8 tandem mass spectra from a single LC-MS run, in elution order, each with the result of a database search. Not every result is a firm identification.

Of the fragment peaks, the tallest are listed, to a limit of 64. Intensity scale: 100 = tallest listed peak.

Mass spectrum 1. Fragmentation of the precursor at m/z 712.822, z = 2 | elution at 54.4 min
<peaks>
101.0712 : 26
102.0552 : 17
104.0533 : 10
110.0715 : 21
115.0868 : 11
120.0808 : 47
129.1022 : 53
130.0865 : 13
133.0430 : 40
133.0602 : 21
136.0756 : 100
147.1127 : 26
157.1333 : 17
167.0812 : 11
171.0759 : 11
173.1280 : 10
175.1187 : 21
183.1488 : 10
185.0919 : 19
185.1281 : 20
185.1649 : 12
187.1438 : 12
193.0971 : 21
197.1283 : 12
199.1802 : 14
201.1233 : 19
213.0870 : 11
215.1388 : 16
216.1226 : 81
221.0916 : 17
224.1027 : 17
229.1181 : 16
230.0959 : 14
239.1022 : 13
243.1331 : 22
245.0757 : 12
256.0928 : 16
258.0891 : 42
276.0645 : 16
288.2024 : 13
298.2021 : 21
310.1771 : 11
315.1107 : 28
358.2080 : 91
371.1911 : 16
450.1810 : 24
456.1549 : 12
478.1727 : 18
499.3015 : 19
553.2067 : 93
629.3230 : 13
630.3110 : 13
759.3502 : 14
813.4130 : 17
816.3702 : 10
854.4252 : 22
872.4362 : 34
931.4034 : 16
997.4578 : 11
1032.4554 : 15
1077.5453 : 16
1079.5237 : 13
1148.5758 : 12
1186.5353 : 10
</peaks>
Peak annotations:
239.1022: y2 +YG
456.1549: y4 +C[+57.0215]G
553.2067: y5 +P
1079.5237: y10
630.3110: b6
759.3502: b7 +E
872.4362: b8 +I
1186.5353: b11 +PC[+57.0215]G
221.0916: y2-H2O
213.0870: b2-H2O
854.4252: b8-H2O
102.0552: a1
315.1107: int(PC[+57.0215]G)
478.1727: int(PC[+57.0215]GY)
133.0430: Imm-C(cam)
136.0756: Imm-Y
Likeliest peptide: ETDKGVEIPC[+57.0215]GYG - almost certain, 99%
Molecular formula: C60H93N15O23S
Cleavages seen: 6 of 12
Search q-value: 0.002

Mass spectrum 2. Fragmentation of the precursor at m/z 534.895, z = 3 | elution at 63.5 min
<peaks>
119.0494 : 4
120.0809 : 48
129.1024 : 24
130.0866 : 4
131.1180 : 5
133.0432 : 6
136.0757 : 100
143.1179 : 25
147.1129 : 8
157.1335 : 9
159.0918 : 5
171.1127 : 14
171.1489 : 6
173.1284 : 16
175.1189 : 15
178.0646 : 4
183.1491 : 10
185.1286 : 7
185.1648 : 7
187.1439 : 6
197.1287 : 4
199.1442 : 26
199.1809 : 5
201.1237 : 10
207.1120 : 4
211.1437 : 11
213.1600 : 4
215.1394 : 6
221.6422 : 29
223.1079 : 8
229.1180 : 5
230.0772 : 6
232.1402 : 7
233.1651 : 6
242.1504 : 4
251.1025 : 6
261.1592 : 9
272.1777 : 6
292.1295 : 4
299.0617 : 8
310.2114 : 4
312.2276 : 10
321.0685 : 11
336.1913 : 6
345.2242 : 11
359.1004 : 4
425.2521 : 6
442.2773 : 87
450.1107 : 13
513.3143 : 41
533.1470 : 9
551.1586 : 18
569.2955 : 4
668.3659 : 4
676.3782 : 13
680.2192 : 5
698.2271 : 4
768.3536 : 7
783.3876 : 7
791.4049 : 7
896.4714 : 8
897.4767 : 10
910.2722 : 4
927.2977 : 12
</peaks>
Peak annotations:
175.1189: y1 +R
232.1402: y2 +G
345.2242: y3 +L
442.2773: y4 +P
221.6422: y4^2
513.3143: y5 +A
676.3782: y6 +Y
791.4049: y7 +D
321.0685: b2 +C[+57.0215]C[+57.0215]
450.1107: b3 +E
551.1586: b4 +T
698.2271: b5 +F
927.2977: b7 +ND
425.2521: y4-NH3
533.1470: b4-H2O
680.2192: b5-H2O
910.2722: b7-NH3
133.0432: a1
143.1179: int(LG-CO)
171.1127: int(LG)
183.1491: int(PL-CO)
211.1437: int(PL)
230.0772: int(ND)
120.0809: Imm-F
136.0757: Imm-Y
Likeliest peptide: C[+57.0215]C[+57.0215]ETFNDYAPLGR - almost certain, 99%
Molecular formula: C67H99N19O23S2
Cleavages seen: 11 of 12
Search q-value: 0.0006

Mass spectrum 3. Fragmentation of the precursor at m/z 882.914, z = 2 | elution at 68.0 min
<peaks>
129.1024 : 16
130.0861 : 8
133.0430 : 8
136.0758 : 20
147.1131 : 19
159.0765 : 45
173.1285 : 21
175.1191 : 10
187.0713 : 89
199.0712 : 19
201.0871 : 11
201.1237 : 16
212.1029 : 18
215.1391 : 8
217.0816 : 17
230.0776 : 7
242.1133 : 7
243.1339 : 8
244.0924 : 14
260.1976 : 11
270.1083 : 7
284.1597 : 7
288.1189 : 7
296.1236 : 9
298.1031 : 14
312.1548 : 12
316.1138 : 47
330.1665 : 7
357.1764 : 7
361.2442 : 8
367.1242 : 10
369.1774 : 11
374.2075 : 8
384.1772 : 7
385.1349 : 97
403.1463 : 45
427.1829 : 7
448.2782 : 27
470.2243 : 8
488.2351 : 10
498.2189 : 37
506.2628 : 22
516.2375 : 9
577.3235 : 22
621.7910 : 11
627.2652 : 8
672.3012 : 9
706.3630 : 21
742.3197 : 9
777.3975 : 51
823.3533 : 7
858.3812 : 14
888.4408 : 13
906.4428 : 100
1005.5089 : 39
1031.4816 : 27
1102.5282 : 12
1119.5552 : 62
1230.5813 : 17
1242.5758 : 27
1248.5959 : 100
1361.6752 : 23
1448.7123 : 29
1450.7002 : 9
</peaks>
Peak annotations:
147.1131: y1 +K
260.1976: y2 +L
361.2442: y3 +T
448.2782: y4 +S
577.3235: y5 +E
706.3630: y6 +E
777.3975: y7 +A
906.4428: y8 +E
1005.5089: y9 +V
1119.5552: y10 +N
1248.5959: y11 +E
1361.6752: y12 +I
1448.7123: y13 +S
187.0713: b2 +DA
316.1138: b3 +E
403.1463: b4 +S
858.3812: b8
129.1024: y1-H2O
130.0861: y1-NH3
888.4408: y8-H2O
1102.5282: y10-NH3
1230.5813: y11-H2O
298.1031: b3-H2O
385.1349: b4-H2O
498.2189: b5-H2O
627.2652: b6-H2O
159.0765: a2
288.1189: a3
173.1285: int(SI-CO)
199.0712: int(ES-H2O)
201.0871: int(AE)
201.1237: int(SI)
215.1391: int(TL)
217.0816: int(ES)
243.1339: int(IE)
244.0924: int(EN)
312.1548: int(ESI-H2O)
330.1665: int(ESI)
357.1764: int(IEN)
Likeliest peptide: DAESIENVEAEESTLK as its M+1 isotope - almost certain, 99%
Molecular formula: C72H118N18O33
Cleavages seen: 14 of 15
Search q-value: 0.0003

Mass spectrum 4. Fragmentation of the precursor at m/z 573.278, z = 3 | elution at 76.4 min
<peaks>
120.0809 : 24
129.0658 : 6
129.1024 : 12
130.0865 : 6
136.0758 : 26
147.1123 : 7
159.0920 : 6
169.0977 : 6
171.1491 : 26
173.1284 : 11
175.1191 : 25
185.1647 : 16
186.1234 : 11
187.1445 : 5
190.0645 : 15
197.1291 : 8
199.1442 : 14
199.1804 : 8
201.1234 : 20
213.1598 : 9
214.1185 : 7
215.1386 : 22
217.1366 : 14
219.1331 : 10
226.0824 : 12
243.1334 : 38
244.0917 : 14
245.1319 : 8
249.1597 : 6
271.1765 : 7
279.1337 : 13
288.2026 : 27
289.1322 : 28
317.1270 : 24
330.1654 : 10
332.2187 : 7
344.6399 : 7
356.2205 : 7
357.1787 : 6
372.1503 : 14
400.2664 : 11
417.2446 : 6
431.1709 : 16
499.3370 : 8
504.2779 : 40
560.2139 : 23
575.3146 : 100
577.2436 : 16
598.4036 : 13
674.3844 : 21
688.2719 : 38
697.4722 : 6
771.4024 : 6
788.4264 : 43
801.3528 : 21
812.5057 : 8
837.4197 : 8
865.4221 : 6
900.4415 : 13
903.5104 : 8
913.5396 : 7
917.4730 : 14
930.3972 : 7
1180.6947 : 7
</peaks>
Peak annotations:
175.1191: y1 +R
288.2026: y2 +I
417.2446: y3 +E
504.2779: y4 +S
575.3146: y5 +A
674.3844: y6 +V
788.4264: y7 +N
917.4730: y8 +E
317.1270: b2 +[+57.0215]-C[+57.0215]V
431.1709: b3 +N
560.2139: b4 +E
688.2719: b5 +Q
801.3528: b6 +L
930.3972: b7 +E
271.1765: y2-NH3
771.4024: y7-NH3
900.4415: y8-NH3
190.0645: a1
289.1322: a2
186.1234: int(VN-CO)
214.1185: int(VN)
215.1386: int(LE-CO)
226.0824: int(NE-H2O)
243.1334: int(LE)
244.0917: int(NE)
330.1654: int(SEI)
357.1787: int(LEN)
372.1503: int(NEQ)
Likeliest peptide: [+57.0215]-C[+57.0215]VNEQLENVASEIR - more likely than not, 75%

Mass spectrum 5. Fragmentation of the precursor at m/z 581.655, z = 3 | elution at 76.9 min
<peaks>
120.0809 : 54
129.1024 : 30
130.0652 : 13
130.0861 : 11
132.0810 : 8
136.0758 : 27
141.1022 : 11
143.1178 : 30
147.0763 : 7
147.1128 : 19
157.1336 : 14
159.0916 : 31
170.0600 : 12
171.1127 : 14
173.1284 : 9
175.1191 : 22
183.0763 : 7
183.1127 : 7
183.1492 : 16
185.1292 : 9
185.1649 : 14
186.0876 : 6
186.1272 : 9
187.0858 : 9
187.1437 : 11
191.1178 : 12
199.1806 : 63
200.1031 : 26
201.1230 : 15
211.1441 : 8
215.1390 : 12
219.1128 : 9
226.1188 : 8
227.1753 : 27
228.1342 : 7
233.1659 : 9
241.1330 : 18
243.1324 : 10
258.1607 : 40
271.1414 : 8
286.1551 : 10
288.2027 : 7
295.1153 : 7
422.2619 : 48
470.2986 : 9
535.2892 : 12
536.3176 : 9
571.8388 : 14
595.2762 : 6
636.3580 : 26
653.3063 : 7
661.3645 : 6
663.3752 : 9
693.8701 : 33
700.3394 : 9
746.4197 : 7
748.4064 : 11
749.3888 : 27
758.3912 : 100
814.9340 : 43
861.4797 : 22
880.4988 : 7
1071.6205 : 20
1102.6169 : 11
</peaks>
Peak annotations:
147.1128: y1 +K
661.3645: y5
748.4064: y6 +S
861.4797: y7 +L
1071.6205: y9 +PL
536.3176: y9^2
286.1551: b2 +WV
129.1024: y1-H2O
130.0861: y1-NH3
653.3063: b6-NH3
258.1607: a2
136.0758: Imm-Y
159.0916: Imm-W
Likeliest peptide: WVAQANPLLSHYLTK as its M+2 isotope - highly likely, 90% / ILEDEIADLRGTVAAR as its M+1 isotope - less likely, 5%
Molecular formula: C82H125N21O21
Cleavages seen: 6 of 14
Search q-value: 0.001

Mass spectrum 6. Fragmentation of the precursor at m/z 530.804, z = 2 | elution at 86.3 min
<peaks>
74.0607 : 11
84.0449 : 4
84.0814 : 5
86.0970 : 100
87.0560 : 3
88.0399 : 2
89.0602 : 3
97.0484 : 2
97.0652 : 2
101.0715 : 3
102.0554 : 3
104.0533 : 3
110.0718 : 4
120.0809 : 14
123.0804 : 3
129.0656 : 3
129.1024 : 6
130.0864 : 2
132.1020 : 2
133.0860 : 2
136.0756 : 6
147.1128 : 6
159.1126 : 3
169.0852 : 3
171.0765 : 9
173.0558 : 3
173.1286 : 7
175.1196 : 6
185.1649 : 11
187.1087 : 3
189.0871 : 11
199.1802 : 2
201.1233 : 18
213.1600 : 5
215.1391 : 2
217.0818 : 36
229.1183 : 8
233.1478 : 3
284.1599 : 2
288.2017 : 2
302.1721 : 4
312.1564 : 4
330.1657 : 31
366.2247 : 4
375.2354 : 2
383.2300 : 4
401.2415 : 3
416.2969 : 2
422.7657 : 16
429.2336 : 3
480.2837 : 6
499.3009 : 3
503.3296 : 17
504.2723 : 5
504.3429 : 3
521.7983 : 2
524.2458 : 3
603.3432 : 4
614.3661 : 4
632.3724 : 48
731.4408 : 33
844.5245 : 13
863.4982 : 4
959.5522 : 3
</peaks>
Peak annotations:
147.1128: y1 +K
416.2969: y3 +LR
503.3296: y4 +S
632.3724: y5 +E
731.4408: y6 +V
366.2247: y6^2
844.5245: y7 +L
422.7657: y7^2
959.5522: y8 +D
480.2837: y8^2
217.0818: b2 +TD
330.1657: b3 +L
429.2336: b4 +V
129.1024: y1-H2O
130.0864: y1-NH3
614.3661: y5-H2O
312.1564: b3-H2O
74.0607: a1
189.0871: a2
302.1721: a3
401.2415: a4
521.7983: p-H2O^2
173.1286: int(SL-CO)
185.1649: int(LV-CO)
201.1233: int(SL)
213.1600: int(LV)
229.1183: int(DL)
84.0449: Imm-E-H2O
84.0814: Imm-K-NH3
86.0970: Imm-L/I
88.0399: Imm-D
102.0554: Imm-E
Likeliest peptide: TDLVESLRK - almost certain, 99%
Molecular formula: C45H81N13O16
Cleavages seen: 7 of 8
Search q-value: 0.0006

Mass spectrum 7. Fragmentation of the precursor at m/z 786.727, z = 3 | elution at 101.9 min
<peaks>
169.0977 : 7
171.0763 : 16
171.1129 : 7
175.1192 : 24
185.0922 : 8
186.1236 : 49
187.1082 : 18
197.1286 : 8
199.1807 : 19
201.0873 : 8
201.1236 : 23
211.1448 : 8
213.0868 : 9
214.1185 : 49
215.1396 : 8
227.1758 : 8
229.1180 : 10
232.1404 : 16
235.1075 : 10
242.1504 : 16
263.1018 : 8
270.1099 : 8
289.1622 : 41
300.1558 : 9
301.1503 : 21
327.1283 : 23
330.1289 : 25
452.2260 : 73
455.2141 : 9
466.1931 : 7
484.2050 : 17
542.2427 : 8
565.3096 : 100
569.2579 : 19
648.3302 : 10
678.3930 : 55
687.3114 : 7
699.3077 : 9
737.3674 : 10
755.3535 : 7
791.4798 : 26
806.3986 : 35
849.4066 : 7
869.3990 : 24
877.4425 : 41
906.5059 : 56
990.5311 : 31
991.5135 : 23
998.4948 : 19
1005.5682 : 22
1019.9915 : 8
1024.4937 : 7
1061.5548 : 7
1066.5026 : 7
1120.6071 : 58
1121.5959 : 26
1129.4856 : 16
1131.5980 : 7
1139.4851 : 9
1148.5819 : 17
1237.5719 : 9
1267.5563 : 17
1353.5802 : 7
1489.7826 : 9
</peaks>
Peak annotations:
175.1192: y1 +R
232.1404: y2 +G
289.1622: y3 +G
452.2260: y4 +Y
565.3096: y5 +L
678.3930: y6 +I
791.4798: y7 +L
906.5059: y8 +D
1005.5682: y9 +V
1120.6071: y10 +D
214.1185: b2 +NV
301.1503: b3 +S
755.3535: b7
869.3990: b8 +N
1237.5719: b12
186.1236: a2
169.0977: int(VS-H2O)
185.0922: int(SP)
187.1082: int(VS)
199.1807: int(LI-CO)
201.1236: int(LD-CO)
213.0868: int(PD)
227.1758: int(LI)
229.1180: int(LD)
270.1099: int(PDG)
327.1283: int(DNP)
330.1289: int(DVD)
455.2141: int(PELD)
484.2050: int(PDGVD)
569.2579: int(PELDN)
Likeliest peptide: NVSPELDNPDGVDVDLILYGGR as its M+1 isotope - almost certain, 99%
Molecular formula: C102H161N27O37
Cleavages seen: 14 of 21
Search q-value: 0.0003

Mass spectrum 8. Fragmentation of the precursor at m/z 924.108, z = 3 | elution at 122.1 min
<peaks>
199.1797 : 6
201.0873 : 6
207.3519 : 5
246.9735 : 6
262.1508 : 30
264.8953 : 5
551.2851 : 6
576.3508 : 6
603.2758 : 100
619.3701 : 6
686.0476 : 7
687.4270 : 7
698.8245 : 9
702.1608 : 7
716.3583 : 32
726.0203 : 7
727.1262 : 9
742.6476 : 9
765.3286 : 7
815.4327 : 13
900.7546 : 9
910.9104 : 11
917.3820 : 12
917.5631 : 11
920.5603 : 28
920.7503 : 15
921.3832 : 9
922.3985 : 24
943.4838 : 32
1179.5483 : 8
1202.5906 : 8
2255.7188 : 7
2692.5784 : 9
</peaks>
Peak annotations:
262.1508: y2 +SR
603.2758: y5 +PED
716.3583: y6 +I
815.4327: y7 +V
943.4838: y8 +Q
1202.5906: y10 +C[+57.0215]V
922.3985: b8-H2O
1179.5483: b11-H2O
201.0873: int(AE)
Likeliest peptide: QSGYEDFLSGLVAEAC[+57.0215]VQVIPEDSR as its M+1 isotope - highly likely, 90%
Molecular formula: C119H185N31O43S
Cleavages seen: 6 of 24
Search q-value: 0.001

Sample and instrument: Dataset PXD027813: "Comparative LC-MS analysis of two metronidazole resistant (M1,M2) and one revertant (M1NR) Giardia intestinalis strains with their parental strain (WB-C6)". Species sampled: Giardia lamblia ATCC 50803. Proteomic comparison of two UV-mutagenesis-derived, in vitro selected metronidazole-resistant Giardia intestinalis lines (M1, M2) and a spontaneous sensitive revertant (M1NR) with their parental line WB-C6, to find changes underlying metronidazole resistance. Four replicates per line were grown without metronidazole; M1 was also grown with 20 µM metronidazole. Sample details: material: trophozoite cells; medium: TYI-S-33; strain: WB-C6; genotype: parental, metronidazole sensitive. Proteolysis: trypsin. Instrument: Q Exactive Plus, HCD.